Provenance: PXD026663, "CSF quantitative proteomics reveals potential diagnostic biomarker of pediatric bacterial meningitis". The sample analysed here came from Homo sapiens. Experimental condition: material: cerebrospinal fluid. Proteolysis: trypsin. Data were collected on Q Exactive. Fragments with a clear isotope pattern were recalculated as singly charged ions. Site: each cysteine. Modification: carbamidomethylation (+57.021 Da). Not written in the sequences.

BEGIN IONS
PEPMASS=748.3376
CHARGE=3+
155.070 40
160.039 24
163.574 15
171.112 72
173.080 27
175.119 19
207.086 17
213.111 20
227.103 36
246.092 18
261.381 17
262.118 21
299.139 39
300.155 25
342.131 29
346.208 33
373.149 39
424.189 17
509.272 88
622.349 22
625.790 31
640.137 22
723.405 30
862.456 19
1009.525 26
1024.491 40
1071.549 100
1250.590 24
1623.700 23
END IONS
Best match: GLEWMGGFDPEDGETIYAQK 90%
Mods: none; Elemental formula: C100H143N23O34S; Theoretical neutral mass: 2241.9888 Da; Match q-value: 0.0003; Source protein: Immunoglobulin heavy variable 1-24 (IGHV1-24, A0A0C4DH33); Species: Homo sapiens; Order not fixed by the main ion series: G1-L2, W4-D9, P10-E11, D12-E14, A18-K20
Fragment annotation: b2 = 171.112 | internal MGG = 246.092 | internal GGF = 262.118 | b3 = 300.155 | internal DPE = 342.131 | y3 = 346.208 | y4 = 509.272 | y5 = 622.349 | y11^2 = 625.790 | y6 = 723.405 | y9 = 1024.491 | y11 = 1250.590